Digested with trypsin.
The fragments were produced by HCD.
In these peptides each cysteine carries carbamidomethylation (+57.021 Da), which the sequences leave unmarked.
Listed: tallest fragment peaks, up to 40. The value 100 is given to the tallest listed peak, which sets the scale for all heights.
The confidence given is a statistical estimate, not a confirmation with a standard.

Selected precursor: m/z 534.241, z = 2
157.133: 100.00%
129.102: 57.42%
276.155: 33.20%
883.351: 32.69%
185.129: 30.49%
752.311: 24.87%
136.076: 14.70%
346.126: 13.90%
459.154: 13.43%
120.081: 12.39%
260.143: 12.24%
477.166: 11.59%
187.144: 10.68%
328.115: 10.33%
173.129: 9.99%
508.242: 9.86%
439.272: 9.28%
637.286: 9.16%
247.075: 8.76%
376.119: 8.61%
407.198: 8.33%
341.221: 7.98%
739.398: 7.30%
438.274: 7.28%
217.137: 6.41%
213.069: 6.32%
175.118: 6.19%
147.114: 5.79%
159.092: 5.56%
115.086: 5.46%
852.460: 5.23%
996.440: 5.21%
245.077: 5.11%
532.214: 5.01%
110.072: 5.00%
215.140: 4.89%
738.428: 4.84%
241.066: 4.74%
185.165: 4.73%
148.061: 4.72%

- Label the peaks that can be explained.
  148.061 y1, 157.133 a2, 185.129 b2, 245.077 int. DE, 247.075 int. MD, 260.143 int. MK, 276.155 y2, 328.115 int. DET-H2O, 346.126 int. DET, 376.119 int. MDE, 407.198 y3, 477.166 int. MDET, 508.242 y4, 637.286 y5, 752.311 y6, 883.351 y7, 996.440 y8

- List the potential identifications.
  ALMDETMKE (confident, 99%)

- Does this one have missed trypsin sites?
  1 found, after K8.

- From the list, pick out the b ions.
  b2.